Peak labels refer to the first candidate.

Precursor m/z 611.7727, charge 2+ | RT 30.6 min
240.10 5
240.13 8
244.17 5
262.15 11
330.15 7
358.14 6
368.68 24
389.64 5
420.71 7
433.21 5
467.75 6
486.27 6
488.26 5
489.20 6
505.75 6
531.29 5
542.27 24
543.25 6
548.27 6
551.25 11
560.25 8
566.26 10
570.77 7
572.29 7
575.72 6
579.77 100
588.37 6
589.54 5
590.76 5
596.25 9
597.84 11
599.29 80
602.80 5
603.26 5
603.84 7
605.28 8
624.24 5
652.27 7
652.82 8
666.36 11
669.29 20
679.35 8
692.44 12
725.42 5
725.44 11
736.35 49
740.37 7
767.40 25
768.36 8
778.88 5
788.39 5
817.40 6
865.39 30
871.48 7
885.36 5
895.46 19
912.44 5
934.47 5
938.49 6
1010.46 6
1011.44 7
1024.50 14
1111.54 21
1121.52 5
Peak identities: 330.15 a3, 358.14 b3, 368.68 y6^2, 542.27 y4, 560.25 b5-CH4SO, 579.77 precursor-CH4SO^2, 596.25 a5, 599.29 y5, 603.26 precursor-NH3^2, 624.24 b5, 736.35 y6, 865.39 y7, 885.36 b8
Proposed sequence: [-17.0265]-QM[+15.9949]VEHGGFYR 0.99
Modified residues: cyclisation to pyroglutamate on the N-terminus and oxidation on M2; Formula: C54H75N15O16S; Calculated monoisotopic mass: 1221.5237 Da; Mass error: +5.8 ppm; Bond coverage: 5 of 9; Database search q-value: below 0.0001; Organism: Homo sapiens; Neutral mass: 1221.531 Da; Residues the ladder does not order: Q1-V3, G7-F8, Y9-R10

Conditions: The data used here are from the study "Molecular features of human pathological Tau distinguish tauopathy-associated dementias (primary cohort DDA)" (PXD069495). Derived from Homo sapiens. Sample details: material: cerebral cortex; clinical group: chronic traumatic encephalopathy; extract: sarkosyl-insoluble fraction. For digestion, trypsin was used. The peptides were measured on timsTOF Pro.